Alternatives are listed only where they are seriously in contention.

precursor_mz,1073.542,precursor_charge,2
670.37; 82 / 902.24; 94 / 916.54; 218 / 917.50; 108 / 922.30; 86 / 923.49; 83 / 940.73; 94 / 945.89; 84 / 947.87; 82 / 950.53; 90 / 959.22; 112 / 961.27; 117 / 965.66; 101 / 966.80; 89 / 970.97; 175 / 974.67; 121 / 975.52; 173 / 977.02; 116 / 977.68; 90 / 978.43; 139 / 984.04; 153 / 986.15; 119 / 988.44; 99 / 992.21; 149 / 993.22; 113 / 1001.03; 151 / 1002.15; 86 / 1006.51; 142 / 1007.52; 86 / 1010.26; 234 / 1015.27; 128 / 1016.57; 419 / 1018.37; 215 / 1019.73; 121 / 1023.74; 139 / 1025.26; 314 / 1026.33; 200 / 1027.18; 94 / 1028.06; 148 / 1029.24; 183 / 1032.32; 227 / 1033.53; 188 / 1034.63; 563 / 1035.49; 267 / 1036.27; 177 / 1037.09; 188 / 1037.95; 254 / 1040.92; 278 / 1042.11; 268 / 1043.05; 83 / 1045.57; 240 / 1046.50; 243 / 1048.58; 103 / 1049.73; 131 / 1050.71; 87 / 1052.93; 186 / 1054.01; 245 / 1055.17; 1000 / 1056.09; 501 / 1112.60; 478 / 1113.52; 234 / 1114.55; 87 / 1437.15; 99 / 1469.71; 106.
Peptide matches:
- DVYVVTDQ[Deamidated]IPVFVTM[Oxidation]FQK | 50%
Observed mass: 2145.069 Da
Fragment annotation: y5 at 670.37, y7 at 916.54, y9 at 1112.60, y12 at 1469.71, b9 at 1034.63, y7 M+1 at 917.50, b9 M+1 at 1035.49

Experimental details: The study characterises the proteome of tissue-entrapped extracellular vesicles from human cardiovascular tissues to understand their role in vascular and valvular calcification. Vesicles were isolated from carotid arteries (endarterectomy tissue) and aortic valves, both normal and diseased, by enzymatic digestion, serial ultracentrifugation and density-gradient separation. The sample: organism: Homo sapiens; material: carotid artery tissue extracellular vesicles. Digestion: trypsin. Fragmentation: CID; instrument: Orbitrap Fusion Lumos. Fragments were measured at unit resolution, so match them within 0.5 m/z.